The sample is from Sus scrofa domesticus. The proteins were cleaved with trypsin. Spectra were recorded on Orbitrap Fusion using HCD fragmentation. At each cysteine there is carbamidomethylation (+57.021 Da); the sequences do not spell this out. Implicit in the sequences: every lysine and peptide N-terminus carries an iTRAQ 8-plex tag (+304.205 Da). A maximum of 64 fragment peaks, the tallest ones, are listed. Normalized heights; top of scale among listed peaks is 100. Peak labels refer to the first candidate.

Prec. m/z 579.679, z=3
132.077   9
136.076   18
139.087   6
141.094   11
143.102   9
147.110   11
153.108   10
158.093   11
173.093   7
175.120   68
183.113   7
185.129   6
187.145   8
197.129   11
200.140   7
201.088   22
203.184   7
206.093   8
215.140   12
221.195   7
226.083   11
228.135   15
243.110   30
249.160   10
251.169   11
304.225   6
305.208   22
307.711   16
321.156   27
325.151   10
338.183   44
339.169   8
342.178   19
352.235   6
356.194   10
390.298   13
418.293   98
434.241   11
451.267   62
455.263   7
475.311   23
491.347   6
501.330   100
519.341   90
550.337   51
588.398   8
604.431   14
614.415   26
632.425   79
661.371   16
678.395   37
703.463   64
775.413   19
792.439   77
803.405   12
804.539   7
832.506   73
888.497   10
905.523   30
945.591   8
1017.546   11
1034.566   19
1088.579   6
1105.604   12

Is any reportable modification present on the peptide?
No, nothing to report.

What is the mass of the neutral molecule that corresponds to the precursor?
The neutral mass is 1736.015 Da, from (m/z − 1.00728) × 3.

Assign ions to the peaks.
b2-H2O	501.330
b2	519.341
b3	632.425
y6	792.439
b5	832.506
y1	175.120
b4	703.463
y3	451.267
y4	550.337
y2	338.183
y5	678.395
y7	905.523
NQ internal	243.110
y2-NH3	321.156
b3-H2O	614.415
AE internal	201.088
y6-NH3	775.413
NQV internal	342.178
y8	1034.566
immonium Y	136.076
y5-NH3	661.371
LN internal	228.135
a3	604.431
TL internal	215.140
y9	1105.604
y1-NH3	158.093
TL-H2O internal	197.129
y3-NH3	434.241
y8-NH3	1017.546
y7-NH3	888.497
LNQ internal	356.194
b6	945.591
TL-CO internal	187.145
AE-CO internal	173.093
LNQV internal	455.263
LN-CO internal	200.140
LA internal	185.129
y9-NH3	1088.579
a2	491.347

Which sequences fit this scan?
LTLAELNQVLYR, 0.99

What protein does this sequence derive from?
Glycogen debranching enzyme (A0A8D2C351), residues 908 to 919 (other genes whose proteins hold it: 37).